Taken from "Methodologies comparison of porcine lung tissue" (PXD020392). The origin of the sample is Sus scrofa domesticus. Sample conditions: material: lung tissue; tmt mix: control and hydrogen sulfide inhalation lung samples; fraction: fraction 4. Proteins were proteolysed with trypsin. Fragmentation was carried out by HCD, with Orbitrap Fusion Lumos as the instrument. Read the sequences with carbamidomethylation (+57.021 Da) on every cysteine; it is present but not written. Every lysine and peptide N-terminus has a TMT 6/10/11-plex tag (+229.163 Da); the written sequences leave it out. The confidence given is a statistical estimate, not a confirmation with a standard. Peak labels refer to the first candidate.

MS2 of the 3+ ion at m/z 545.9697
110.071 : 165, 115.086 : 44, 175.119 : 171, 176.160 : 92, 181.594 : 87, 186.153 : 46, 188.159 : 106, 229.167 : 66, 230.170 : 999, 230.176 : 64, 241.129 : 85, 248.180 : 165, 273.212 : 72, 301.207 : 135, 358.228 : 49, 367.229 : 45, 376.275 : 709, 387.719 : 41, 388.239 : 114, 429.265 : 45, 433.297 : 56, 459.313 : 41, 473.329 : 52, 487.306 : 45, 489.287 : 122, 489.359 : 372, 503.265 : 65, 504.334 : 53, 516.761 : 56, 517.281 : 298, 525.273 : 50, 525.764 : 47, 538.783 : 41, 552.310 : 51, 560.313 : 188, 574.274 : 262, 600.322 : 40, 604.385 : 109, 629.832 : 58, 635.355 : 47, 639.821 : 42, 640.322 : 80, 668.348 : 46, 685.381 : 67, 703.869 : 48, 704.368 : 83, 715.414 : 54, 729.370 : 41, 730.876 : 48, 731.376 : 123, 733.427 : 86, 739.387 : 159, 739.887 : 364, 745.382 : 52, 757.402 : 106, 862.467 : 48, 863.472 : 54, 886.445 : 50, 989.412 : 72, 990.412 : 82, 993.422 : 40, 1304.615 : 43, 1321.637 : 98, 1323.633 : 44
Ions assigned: 230.17 [whole tag], 376.28 [y1], 489.36 [y2], 517.28 [b3], 574.27 [b8++], 560.31 [y7++], 301.21 [b1], 489.29 [a3], 388.24 [b2], 604.39 [y3], 757.40 [b5-NH3], 733.43 [y4], 273.21 [a1], 516.76 [b7++], 715.41 [y4-H2O], 886.45 [b6-NH3], 862.47 [y5], 668.35 [y9++], 387.72 [b5++], 600.32 [b4-H2O]
What it could be: {"ASETREEDLK": "99%"}
Elemental formula: C63[13C]8H120N16[15N]2O25
Error: -0.5 ppm
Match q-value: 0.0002
Measured neutral mass: 1634.887 Da
Order not shown by the fragments: T4-R5